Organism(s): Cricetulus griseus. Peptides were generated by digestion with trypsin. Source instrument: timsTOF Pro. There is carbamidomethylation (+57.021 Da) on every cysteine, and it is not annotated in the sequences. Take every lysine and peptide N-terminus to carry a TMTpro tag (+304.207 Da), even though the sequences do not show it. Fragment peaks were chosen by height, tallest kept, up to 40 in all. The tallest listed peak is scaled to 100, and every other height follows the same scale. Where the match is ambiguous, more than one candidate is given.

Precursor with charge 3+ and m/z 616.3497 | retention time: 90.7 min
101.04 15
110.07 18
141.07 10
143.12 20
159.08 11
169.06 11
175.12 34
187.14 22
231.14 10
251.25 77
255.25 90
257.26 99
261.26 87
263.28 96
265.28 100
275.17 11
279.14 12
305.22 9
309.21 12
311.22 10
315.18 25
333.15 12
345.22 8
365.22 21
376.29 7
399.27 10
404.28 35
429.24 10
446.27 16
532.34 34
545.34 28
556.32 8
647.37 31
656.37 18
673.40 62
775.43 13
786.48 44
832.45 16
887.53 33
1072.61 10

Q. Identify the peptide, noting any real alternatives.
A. VQDQGQTLQVTGLR, probability 0.99

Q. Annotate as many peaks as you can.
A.
* 673.40 = y6
* 786.48 = y7
* 404.28 = b1
* 175.12 = y1
* 532.34 = b2
* 887.53 = y8
* 647.37 = b3
* 545.34 = y5
* 656.37 = y6-NH3
* 832.45 = b5
* 446.27 = y4
* 775.43 = b4
* 429.24 = y4-NH3
* 1072.61 = y10
* 305.22 = whole tag
* 345.22 = y3
* 376.29 = a1

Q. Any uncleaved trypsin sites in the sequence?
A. None.